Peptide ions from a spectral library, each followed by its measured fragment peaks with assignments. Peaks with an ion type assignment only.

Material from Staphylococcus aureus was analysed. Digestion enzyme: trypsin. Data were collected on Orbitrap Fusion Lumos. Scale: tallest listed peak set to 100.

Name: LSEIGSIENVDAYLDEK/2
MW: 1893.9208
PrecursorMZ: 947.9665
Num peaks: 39
129.102 3 y1-H2O
136.075 3 immonium Y
147.113 4 y1
173.128 7 a2
183.112 17 b2-H2O
199.070 8 SE-H2O internal
201.123 13 b2
215.138 7 EI-CO internal
217.081 8 SE internal
225.124 3 EI-H2O internal
243.133 4 EI internal
258.144 13 y2-H2O
276.154 14 y2
312.155 59 b3-H2O
330.165 32 b3
350.134 3 DAY internal
387.187 8 SEIG internal
391.182 18 y3
415.256 6 a4
443.250 3 b4
463.218 3 DAYL internal
482.261 5 b5-H2O
500.275 4 b5
504.266 25 y4
569.293 6 b6-H2O
667.330 27 y5
738.366 41 y6
853.394 44 y7
952.466 16 y8
1049.471 4 y9-NH3
1066.503 44 y9
1177.538 18 y10-H2O
1195.544 76 y10
1308.629 27 y11
1395.663 27 y12
1434.683 7 y13-H2O
1435.648 8 y13-NH3
1452.681 100 y13
1565.773 17 y14
Confidence: 99%

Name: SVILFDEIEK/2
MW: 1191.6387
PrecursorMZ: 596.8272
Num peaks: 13
120.080 5 immonium F
159.112 60 a2
187.107 31 b2
258.144 8 y2-H2O
276.154 15 y2
300.191 19 b3
389.238 12 y3
392.145 11 FDE internal
505.230 15 LFDE internal
518.281 14 y4
780.377 99 y6
893.461 100 y7
1006.547 79 y8
Confidence: 99%